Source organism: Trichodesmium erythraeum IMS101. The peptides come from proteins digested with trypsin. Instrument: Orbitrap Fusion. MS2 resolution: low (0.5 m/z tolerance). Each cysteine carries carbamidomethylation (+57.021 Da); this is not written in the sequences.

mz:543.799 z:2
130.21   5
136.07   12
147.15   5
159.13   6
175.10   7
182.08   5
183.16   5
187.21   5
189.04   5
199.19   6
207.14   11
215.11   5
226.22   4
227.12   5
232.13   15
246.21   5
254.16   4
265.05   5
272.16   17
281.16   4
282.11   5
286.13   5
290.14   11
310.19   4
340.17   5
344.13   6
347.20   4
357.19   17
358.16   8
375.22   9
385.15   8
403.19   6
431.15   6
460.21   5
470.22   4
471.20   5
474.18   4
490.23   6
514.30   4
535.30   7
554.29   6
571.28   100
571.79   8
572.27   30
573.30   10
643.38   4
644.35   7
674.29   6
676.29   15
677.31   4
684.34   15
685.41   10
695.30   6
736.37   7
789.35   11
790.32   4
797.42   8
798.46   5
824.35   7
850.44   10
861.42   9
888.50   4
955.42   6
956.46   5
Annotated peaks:
  175.10 y(1)
  189.04 b(2)
  215.11 y(2)-NH3
  232.13 y(2)
  272.16 b(3)-H2O
  286.13 y(5)++
  290.14 b(3)
  344.13 y(3)-NH3
  375.22 a(4)
  385.15 b(4)-H2O
  403.19 b(4)
  474.18 y(4)
  554.29 y(5)-NH3
  571.28 y(5)
  684.34 y(6)
  797.42 y(7)
  798.46 y(7) iso1
Potential peptides:
1. MGTLIPIEGR 90%
PTMs: none | Formula: C47H83N13O14S | Matched intensity: 41% | Bonds covered: 7 of 9 | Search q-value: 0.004 | From protein: Trigger factor (tig, Q118P4) | Protein positions: 155-164 | Observed mass: 1085.583 Da